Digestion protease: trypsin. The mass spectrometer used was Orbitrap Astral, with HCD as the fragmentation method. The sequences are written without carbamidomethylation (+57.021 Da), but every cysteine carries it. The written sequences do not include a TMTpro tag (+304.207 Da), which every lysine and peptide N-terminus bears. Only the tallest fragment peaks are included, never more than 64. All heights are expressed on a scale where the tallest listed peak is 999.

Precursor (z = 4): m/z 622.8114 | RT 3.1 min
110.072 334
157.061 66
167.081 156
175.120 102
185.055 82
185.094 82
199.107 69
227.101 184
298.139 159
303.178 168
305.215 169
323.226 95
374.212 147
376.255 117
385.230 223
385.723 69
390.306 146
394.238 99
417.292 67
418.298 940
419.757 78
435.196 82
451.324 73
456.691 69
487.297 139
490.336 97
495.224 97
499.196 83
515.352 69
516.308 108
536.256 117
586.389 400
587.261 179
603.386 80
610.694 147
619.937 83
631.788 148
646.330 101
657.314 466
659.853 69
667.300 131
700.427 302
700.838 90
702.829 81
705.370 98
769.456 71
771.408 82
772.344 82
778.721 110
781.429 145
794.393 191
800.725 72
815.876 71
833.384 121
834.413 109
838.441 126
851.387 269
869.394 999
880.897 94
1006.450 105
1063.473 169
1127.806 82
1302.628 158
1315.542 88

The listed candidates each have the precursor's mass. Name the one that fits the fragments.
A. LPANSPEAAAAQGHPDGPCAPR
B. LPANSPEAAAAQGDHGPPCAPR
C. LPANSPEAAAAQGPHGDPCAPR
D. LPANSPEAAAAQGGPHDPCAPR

A fits best. How many b and y ions match? 15 for A, 11 for B, 12 for C and 11 for D.

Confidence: very strong, 99%
Fragment annotation: 175.12 is y1 +R | 657.31 is y6 | 772.34 is y7 +D | 869.39 is y8 +P | 435.20 is y8^2 | 1006.45 is y9 +H | 1063.47 is y10 +G | 631.79 is y12^2 +AQ | 667.30 is y13^2 +A | 702.83 is y14^2 +A | 851.39 is y17^2 +PEA | 418.30 is b1 +L | 515.35 is b2 +P | 586.39 is b3 +A | 700.43 is b4 +N | 587.26 is y11-H2O^2 | 769.46 is b5-H2O | 390.31 is a1 | 199.11 is int PE-CO | 227.10 is int PE | 298.14 is int PEA | 110.07 is immonium H | 305.22 is whole tag